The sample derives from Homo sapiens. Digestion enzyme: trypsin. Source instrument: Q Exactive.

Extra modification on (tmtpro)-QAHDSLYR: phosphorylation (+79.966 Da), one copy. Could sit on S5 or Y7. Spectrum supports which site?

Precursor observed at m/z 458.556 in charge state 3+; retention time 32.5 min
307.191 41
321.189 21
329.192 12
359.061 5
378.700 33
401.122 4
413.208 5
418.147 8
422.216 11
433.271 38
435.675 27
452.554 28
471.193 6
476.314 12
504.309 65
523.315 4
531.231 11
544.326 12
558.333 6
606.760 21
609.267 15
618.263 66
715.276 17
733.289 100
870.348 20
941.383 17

Agreement with y2+ at 418.147 and y3+ at 531.231 is found for Y7 but not for S5. (tmtpro)-QAHDSLY(ph)R, with Y7 as the site.

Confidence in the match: secure, 99%
Peak identities: 733.289 [y5+] | 618.263 [y4+] | 504.309 [b2+] | 433.271 [b1+] | 378.700 [b4++] | 452.554 [precursor-H2O+++] | 435.675 [y6++] | 321.189 [b3++] | 870.348 [y6+] | 715.276 [y5-H2O+] | 941.383 [y7+] | 476.314 [a2+] | 422.216 [b5++] | 531.231 [y3+] | 418.147 [y2+] | 471.193 [y7++] | 413.208 [b5-H2O++] | 401.122 [y2-NH3+]